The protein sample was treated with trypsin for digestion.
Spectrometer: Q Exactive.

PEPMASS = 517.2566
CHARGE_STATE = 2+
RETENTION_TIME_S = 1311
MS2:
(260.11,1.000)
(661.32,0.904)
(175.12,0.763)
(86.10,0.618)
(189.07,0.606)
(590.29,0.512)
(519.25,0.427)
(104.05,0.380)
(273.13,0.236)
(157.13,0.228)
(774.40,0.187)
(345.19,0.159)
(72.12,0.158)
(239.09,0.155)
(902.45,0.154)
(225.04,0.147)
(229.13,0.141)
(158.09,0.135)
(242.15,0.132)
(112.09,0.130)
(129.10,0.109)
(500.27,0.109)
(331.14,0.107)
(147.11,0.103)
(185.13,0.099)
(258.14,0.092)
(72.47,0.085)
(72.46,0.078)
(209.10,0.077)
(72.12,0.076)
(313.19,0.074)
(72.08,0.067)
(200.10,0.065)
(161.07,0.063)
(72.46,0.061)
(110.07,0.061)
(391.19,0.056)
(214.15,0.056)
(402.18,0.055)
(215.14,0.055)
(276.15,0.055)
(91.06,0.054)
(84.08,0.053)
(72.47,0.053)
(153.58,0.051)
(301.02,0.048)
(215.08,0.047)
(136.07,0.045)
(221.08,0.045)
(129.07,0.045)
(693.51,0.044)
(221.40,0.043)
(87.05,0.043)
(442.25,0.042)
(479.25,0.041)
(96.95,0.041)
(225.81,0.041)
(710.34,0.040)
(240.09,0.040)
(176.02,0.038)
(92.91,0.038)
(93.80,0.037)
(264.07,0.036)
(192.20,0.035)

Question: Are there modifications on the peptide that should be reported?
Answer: None to report.

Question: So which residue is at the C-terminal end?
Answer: R, arginine.

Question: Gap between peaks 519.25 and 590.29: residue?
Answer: The gap is 71.04, which matches alanine (A), residue mass 71.04.

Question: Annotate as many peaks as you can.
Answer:
175.12	y1+ +R
391.19	y3+ +TD
519.25	y5+ +GA
590.29	y6+ +A
661.32	y7+ +A
774.40	y8+ +I
189.07	b2+ +MG
260.11	b3+ +A
158.09	y1-NH3+
161.07	a2+
129.07	internal GA
157.13	internal AI-CO
185.13	internal AI
200.10	internal AAG
242.15	internal GAI
313.19	internal GAIA
86.10	immonium L/I
104.05	immonium M
112.09	immonium R-NH3

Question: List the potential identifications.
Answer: MGAIAAGATDR (0.99)

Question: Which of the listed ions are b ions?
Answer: b2 and b3.

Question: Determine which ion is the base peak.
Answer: The identity of the m/z 260.11 peak is b3+: the first 3 residues (MGA), charge 1+.

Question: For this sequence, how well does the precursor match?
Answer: Calc. m/z 517.2584, error -3.5 ppm.

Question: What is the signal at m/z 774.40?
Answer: m/z 774.40 represents y8+, namely the last 8 residues (IAAGATDR), charge 1+.